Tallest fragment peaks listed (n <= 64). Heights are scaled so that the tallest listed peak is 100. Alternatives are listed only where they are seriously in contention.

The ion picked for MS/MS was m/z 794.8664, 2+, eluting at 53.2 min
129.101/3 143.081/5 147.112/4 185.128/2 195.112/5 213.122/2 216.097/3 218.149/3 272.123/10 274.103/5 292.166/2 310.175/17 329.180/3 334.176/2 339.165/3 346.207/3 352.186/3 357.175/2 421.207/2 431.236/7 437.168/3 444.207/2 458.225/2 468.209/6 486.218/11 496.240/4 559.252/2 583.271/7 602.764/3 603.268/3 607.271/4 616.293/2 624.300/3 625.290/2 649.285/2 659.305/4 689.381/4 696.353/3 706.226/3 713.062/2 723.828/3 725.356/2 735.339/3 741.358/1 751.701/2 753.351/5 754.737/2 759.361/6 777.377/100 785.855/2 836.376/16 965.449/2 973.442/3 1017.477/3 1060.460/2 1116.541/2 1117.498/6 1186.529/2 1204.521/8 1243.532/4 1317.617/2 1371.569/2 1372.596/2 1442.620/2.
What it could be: {"AAELSGSHPDYN[Deamidated]QAK": "98%"}
Calculated mass: 1587.7165 Da; Mass error: +1.1 ppm; Intensity explained: 36%; Backbone bonds with an ion: 12 of 14; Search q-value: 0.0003; Residues whose order the peaks leave open: P9-D10, Y11-N12
Peak labels:
129.101/3 [y(1)-H2O] 143.081/5 [b(2)] 147.112/4 [y(1)] 185.128/2 [?] 195.112/5 [?] 213.122/2 [?] 216.097/3 [?] 218.149/3 [y(2)] 272.123/10 [b(3)] 274.103/5 [?] 292.166/2 [?] 310.175/17 [?] 329.180/3 [y(3)-NH3] 334.176/2 [?] 339.165/3 [?] 346.207/3 [y(3)] 352.186/3 [?] 357.175/2 [?] 421.207/2 [?] 431.236/7 [?] 437.168/3 [?] 444.207/2 [y(4)-NH3] 458.225/2 [?] 468.209/6 [?] 486.218/11 [?] 496.240/4 [?] 559.252/2 [y(10)++] 583.271/7 [?] 602.764/3 [y(11)++] 603.268/3 [y(11)++ M+1] 607.271/4 [y(5)-NH3] 616.293/2 [b(7)] 624.300/3 [y(5)] 625.290/2 [?] 649.285/2 [?] 659.305/4 [y(12)++] 689.381/4 [?] 696.353/3 [?] 706.226/3 [?] 713.062/2 [?] 723.828/3 [y(13)++] 725.356/2 [a(8)] 735.339/3 [b(8)-H2O] 741.358/1 [?] 751.701/2 [?] 753.351/5 [b(8)] 754.737/2 [?] 759.361/6 [y(14)++] 777.377/100 [?] 785.855/2 [precursor-H2O++] 836.376/16 [y(7)] 965.449/2 [b(10)] 973.442/3 [y(8)] 1017.477/3 [?] 1060.460/2 [y(9)] 1116.541/2 [?] 1117.498/6 [y(10)] 1186.529/2 [y(11)-H2O] 1204.521/8 [y(11)] 1243.532/4 [b(12)] 1317.617/2 [y(12)] 1371.569/2 [b(13)] 1372.596/2 [?] 1442.620/2 [b(14)].

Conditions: Sample conditions: organism: Saccharomyces cerevisiae. Digestion of the proteins employed trypsin. Fragmented by HCD.